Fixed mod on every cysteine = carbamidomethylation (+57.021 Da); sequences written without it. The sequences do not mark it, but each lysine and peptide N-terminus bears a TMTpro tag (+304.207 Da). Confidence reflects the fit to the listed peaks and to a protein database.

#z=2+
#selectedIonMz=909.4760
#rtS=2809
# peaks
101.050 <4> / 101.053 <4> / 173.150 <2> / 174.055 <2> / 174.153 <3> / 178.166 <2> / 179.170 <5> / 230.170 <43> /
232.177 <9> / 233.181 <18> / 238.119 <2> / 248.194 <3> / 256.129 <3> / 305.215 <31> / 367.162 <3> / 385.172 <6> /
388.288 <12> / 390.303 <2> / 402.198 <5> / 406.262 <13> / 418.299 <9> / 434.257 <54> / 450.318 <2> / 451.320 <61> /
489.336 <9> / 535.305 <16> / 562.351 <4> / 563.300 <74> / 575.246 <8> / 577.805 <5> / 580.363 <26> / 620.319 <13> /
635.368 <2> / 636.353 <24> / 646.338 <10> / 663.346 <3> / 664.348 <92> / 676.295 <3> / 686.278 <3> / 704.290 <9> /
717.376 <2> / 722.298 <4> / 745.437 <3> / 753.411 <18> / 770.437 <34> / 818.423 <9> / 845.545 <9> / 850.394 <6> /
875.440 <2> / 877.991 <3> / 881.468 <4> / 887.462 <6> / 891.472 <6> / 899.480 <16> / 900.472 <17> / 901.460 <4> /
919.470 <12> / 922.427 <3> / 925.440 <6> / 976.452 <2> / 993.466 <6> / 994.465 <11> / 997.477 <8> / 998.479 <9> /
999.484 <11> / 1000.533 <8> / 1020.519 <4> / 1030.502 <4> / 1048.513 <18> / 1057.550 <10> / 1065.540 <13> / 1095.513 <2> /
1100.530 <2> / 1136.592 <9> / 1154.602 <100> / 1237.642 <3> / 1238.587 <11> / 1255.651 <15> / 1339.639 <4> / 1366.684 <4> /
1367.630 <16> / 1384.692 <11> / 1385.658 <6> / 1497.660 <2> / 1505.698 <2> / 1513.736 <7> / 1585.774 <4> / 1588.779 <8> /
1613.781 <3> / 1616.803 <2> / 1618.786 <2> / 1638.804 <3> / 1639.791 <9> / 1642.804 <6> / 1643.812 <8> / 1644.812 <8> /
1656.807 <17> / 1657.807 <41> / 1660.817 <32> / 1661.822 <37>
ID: EETPGTEW(+3.99)EK
Probability correct: 0.90
Formula: C67[13C]14H126N14[15N]4O28
Monoisotopic mass: 1816.9340 Da
Intensity explained: 62%
Bonds covered: 9 of 9
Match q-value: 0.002
Protein match: Clathrin light chain B (CLTB, P09497)
Protein's organism: Homo sapiens
Measured neutral mass: 1816.937 Da
Residues whose order the peaks leave open: none
Assigned peaks:
int(TPG-18)	238.119
int(TPG)	256.129
intact tag	305.215
int(ETPG)	385.172
a1	406.262
b1	434.257
y1	451.320
a2	535.305
y2-18	562.351
b2	563.300
int(PGTEW(+3.99))	575.246
y7^2+	577.805
y2	580.363
a3	636.353
b3-18	646.338
b3	664.348
int(PGTEW(+3.99)E)	704.290
y3-17	753.411
y3	770.437
b5	818.423
y4-18	881.468
a6	891.472
y4	899.480
parent-18^2+	900.472
b6-18	901.460
b6	919.470
y5	1000.533
a7	1020.519
b7-18	1030.502
b7	1048.513
y6	1057.550
y7-18	1136.592
y7	1154.602
y8-18	1237.642
b8	1238.587
y8	1255.651
a9	1339.639
y9-18	1366.684
b9	1367.630
y9	1384.692

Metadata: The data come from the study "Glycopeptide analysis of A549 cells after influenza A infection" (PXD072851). The sample: organism: Homo sapiens; influenza A virus; strain: A549; material: cells; fraction: F13. Enzyme: trypsin. Fragmentation mode: HCD.